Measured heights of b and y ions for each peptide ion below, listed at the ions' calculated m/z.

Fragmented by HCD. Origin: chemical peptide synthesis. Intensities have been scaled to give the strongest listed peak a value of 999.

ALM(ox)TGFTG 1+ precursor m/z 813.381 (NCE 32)
<pre>
Mz 177.087 Int 280 [y2]
Mz 185.128 Int 579 [b2]
Mz 324.155 Int 90 [y3]
Mz 332.164 Int 999 [b3]
Mz 433.212 Int 290 [b4]
Mz 482.225 Int 180 [y5]
Mz 490.233 Int 579 [b5]
Mz 629.260 Int 90 [y6]
Mz 637.301 Int 230 [b6]
</pre>

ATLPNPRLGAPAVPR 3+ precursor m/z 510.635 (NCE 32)
<pre>
Mz 173.092 Int 30 [b2]
Mz 270.169 Int 40 [y5++]
Mz 517.317 Int 120 [y10++]
Mz 539.330 Int 30 [y5]
Mz 574.338 Int 70 [y11++]
Mz 622.865 Int 999 [y12++]
Mz 679.407 Int 170 [y13++]
Mz 729.931 Int 30 [y14++]
</pre>

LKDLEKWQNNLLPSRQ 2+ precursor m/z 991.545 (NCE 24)
<pre>
Mz 487.262 Int 999 [y4]
Mz 599.340 Int 166 [b5]
Mz 600.346 Int 222 [y5]
Mz 727.435 Int 166 [b6]
Mz 813.442 Int 166 [y13++]
Mz 870.955 Int 222 [y14++]
Mz 913.514 Int 55 [b7]
Mz 918.510 Int 222 [b15++]
Mz 941.516 Int 166 [y8]
Mz 1041.573 Int 55 [b8]
Mz 1069.575 Int 166 [y9]
Mz 1255.654 Int 333 [y10]
Mz 1382.743 Int 111 [b11]
Mz 1383.749 Int 166 [y11]
Mz 1495.827 Int 500 [b12]
Mz 1512.792 Int 55 [y12]
</pre>

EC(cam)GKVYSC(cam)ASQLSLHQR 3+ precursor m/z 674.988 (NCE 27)
<pre>
Mz 175.119 Int 130 [y1]
Mz 220.622 Int 70 [y3++]
Mz 277.164 Int 30 [y4++]
Mz 290.081 Int 130 [b2]
Mz 303.178 Int 240 [y2]
Mz 320.680 Int 120 [y5++]
Mz 347.102 Int 30 [b3]
Mz 377.222 Int 130 [y6++]
Mz 440.236 Int 340 [y3]
Mz 475.197 Int 50 [b4]
Mz 484.767 Int 180 [y8++]
Mz 492.699 Int 40 [b8++]
Mz 520.286 Int 40 [y9++]
Mz 528.218 Int 70 [b9++]
Mz 553.320 Int 220 [y4]
Mz 571.734 Int 50 [b10++]
Mz 574.265 Int 70 [b5]
Mz 600.301 Int 60 [y10++]
Mz 635.763 Int 50 [b11++]
Mz 640.353 Int 999 [y5]
Mz 643.817 Int 210 [y11++]
Mz 692.305 Int 40 [b12++]
Mz 725.349 Int 260 [y12++]
Mz 735.821 Int 20 [b13++]
Mz 737.329 Int 40 [b6]
Mz 753.437 Int 599 [y6]
Mz 774.883 Int 320 [y13++]
Mz 824.361 Int 30 [b7]
Mz 838.930 Int 60 [y14++]
Mz 860.893 Int 30 [b15++]
Mz 867.441 Int 380 [y15++]
Mz 881.495 Int 240 [y7]
Mz 947.457 Int 20 [y16++]
Mz 968.527 Int 270 [y8]
Mz 984.391 Int 30 [b8]
Mz 1039.564 Int 80 [y9]
Mz 1055.428 Int 40 [b9]
Mz 1142.460 Int 60 [b10]
Mz 1270.519 Int 50 [b11]
Mz 1449.690 Int 30 [y12]
Mz 1583.719 Int 20 [b14]
</pre>

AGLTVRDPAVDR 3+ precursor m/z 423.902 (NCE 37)
<pre>
Mz 129.066 Int 110 [b2]
Mz 175.119 Int 729 [y1]
Mz 242.150 Int 30 [b3]
Mz 279.156 Int 20 [y5++]
Mz 290.146 Int 70 [y2]
Mz 389.214 Int 120 [y3]
Mz 414.720 Int 60 [y7++]
Mz 460.251 Int 80 [y4]
Mz 464.254 Int 170 [y8++]
Mz 514.778 Int 450 [y9++]
Mz 557.304 Int 999 [y5]
Mz 571.320 Int 80 [y10++]
Mz 599.831 Int 220 [y11++]
Mz 672.331 Int 70 [y6]
Mz 713.394 Int 30 [b7]
Mz 810.447 Int 40 [b8]
</pre>

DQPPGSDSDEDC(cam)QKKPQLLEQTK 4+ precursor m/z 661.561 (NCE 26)
<pre>
Mz 244.093 Int 269 [b2]
Mz 341.146 Int 26 [b3]
Mz 500.945 Int 13 [y12+++]
Mz 582.301 Int 26 [y14+++]
Mz 687.997 Int 13 [y17+++]
Mz 736.015 Int 38 [y19+++]
Mz 768.366 Int 282 [y20+++]
Mz 800.716 Int 999 [y21+++]
Mz 956.541 Int 38 [y8]
</pre>

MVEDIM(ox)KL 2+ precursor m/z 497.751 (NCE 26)
<pre>
Mz 132.102 Int 40 [y1]
Mz 231.116 Int 380 [b2]
Mz 260.197 Int 80 [y2]
Mz 360.159 Int 50 [b3]
Mz 407.232 Int 60 [y3]
Mz 432.231 Int 30 [y7++]
Mz 475.186 Int 30 [b4]
Mz 520.316 Int 80 [y4]
Mz 635.343 Int 200 [y5]
Mz 764.386 Int 999 [y6]
Mz 863.454 Int 310 [y7]
</pre>

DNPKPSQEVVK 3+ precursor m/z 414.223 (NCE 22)
<pre>
Mz 147.113 Int 50 [y1]
Mz 173.128 Int 10 [y3++]
Mz 230.077 Int 260 [b2]
Mz 246.181 Int 30 [y2]
Mz 301.679 Int 10 [y5++]
Mz 345.250 Int 70 [y3]
Mz 393.721 Int 50 [y7++]
Mz 457.769 Int 50 [y8++]
Mz 474.292 Int 150 [y4]
Mz 506.295 Int 999 [y9++]
Mz 563.317 Int 20 [y10++]
Mz 602.351 Int 20 [y5]
Mz 639.310 Int 20 [b6]
Mz 689.383 Int 10 [y6]
Mz 786.436 Int 410 [y7]
</pre>

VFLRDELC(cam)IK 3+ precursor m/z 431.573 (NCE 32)
<pre>
Mz 147.113 Int 280 [y1]
Mz 247.144 Int 40 [b2]
Mz 260.197 Int 130 [y2]
Mz 420.228 Int 90 [y3]
Mz 467.245 Int 40 [y7++]
Mz 523.787 Int 679 [y8++]
Mz 533.312 Int 40 [y4]
Mz 573.802 Int 10 [b9++]
Mz 597.321 Int 999 [y9++]
Mz 662.354 Int 60 [y5]
Mz 760.399 Int 30 [b6]
Mz 777.381 Int 50 [y6]
Mz 873.483 Int 40 [b7]
</pre>

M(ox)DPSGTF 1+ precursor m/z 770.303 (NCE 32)
<pre>
Mz 166.086 Int 70 [y1]
Mz 263.070 Int 350 [b2]
Mz 267.134 Int 60 [y2]
Mz 360.122 Int 130 [b3]
Mz 447.154 Int 70 [b4]
Mz 504.176 Int 70 [b5]
Mz 508.240 Int 999 [y5]
Mz 605.224 Int 220 [b6]
</pre>